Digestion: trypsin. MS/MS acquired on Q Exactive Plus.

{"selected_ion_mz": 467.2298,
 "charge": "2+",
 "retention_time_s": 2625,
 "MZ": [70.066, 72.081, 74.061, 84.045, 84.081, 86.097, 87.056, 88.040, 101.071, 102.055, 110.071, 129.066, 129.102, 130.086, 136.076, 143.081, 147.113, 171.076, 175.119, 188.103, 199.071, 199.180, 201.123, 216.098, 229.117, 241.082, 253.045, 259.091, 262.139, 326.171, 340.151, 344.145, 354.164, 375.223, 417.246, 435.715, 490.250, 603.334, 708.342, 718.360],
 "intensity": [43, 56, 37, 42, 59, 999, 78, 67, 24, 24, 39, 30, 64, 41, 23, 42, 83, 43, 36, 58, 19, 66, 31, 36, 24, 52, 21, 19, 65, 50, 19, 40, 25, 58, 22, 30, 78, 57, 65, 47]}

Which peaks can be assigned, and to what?
74.061 -> imm(T) | 84.081 -> imm(K-NH3) | 86.097 -> imm(L/I) | 87.056 -> a1 | 88.040 -> imm(D) | 129.102 -> y1-H2O | 130.086 -> y1-NH3 | 147.113 -> y1 | 188.103 -> a2 | 199.071 -> b2-NH3 | 201.123 -> int(DI-CO) | 216.098 -> b2 | 229.117 -> int(DI) | 262.139 -> y2 | 344.145 -> int(DID) | 375.223 -> y3 | 490.250 -> y4 | 603.334 -> y5 | 718.360 -> y6

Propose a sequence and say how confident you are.
NTDIDLDK
Match confidence: confident, 99%

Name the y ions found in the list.
y1, y2, y3, y4, y5 and y6.

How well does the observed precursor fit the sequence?
Theoretical m/z = 467.2298, thus error = 0.0 ppm.

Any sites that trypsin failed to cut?
No missed sites.